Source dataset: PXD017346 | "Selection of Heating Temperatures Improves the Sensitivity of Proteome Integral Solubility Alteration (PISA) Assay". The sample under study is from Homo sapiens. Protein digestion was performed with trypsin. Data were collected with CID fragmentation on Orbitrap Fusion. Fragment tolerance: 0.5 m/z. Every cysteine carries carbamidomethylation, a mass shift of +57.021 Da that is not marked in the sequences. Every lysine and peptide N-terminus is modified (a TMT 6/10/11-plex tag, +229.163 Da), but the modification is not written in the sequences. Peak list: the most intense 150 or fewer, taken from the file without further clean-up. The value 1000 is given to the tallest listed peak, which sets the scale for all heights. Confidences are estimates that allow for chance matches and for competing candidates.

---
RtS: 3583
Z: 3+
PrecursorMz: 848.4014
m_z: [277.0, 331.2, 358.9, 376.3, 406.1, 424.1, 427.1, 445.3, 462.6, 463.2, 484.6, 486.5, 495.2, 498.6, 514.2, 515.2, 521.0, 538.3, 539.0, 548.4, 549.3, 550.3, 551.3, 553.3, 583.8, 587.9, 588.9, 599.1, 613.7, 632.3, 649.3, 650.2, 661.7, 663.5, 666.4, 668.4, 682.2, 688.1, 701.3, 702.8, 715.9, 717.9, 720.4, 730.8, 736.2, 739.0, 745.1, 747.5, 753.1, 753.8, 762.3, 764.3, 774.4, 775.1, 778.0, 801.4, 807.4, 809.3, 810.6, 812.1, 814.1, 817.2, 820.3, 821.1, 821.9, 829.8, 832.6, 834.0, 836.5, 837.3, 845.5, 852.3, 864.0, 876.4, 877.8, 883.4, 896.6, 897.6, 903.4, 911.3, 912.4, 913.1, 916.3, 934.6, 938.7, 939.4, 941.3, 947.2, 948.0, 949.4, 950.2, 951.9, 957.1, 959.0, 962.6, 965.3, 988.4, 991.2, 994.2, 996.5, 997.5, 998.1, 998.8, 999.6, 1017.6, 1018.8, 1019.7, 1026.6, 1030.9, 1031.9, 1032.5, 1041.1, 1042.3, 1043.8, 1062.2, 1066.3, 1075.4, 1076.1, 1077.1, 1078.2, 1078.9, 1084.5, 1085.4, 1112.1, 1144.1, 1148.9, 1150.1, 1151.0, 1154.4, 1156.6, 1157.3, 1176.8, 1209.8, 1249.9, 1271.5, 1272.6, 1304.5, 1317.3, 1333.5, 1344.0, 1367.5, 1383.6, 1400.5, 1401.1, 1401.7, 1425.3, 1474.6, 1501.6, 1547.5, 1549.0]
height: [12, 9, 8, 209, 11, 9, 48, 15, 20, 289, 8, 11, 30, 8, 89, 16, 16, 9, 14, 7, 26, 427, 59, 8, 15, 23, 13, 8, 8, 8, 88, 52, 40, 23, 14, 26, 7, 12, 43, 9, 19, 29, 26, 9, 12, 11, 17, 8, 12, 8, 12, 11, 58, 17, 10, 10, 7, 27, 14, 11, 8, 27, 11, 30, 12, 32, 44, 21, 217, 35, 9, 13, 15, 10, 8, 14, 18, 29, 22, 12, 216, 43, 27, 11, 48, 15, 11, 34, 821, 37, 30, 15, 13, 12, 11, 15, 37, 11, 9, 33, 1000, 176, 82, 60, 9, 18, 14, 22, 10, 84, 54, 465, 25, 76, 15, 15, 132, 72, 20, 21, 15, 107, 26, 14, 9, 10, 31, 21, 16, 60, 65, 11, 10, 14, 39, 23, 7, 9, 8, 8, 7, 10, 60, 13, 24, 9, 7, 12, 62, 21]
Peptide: GSEYDDFLDEFM[Oxidation]EAVSSK
Confidence: 0.99
Mods: oxidation on M12
Calculated mass: 2542.1827 Da
Precursor mass error: -0.1 ppm
Intensity explained: 59%
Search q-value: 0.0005
Source protein: NADP-dependent malic enzyme (ME1, P48163)
Measured neutral mass: 2542.182 Da
What each peak is: 376.3 [y1], 463.2 [y2], 550.3 [y3], 551.3 [y3 iso1], 649.3 [y4], 720.4 [y5], 774.4 [b11²⁺], 903.4 [b13-H2O²⁺], 912.4 [b13²⁺], 948.0 [b14²⁺], 996.5 [y7], 997.5 [b15²⁺], 1031.9 [b16-H2O²⁺], 1041.1 [b16²⁺], 1075.4 [b17-H2O²⁺], 1084.5 [b17²⁺], 1156.6 [b8], 1271.5 [b9], 1400.5 [b10], 1547.5 [b11]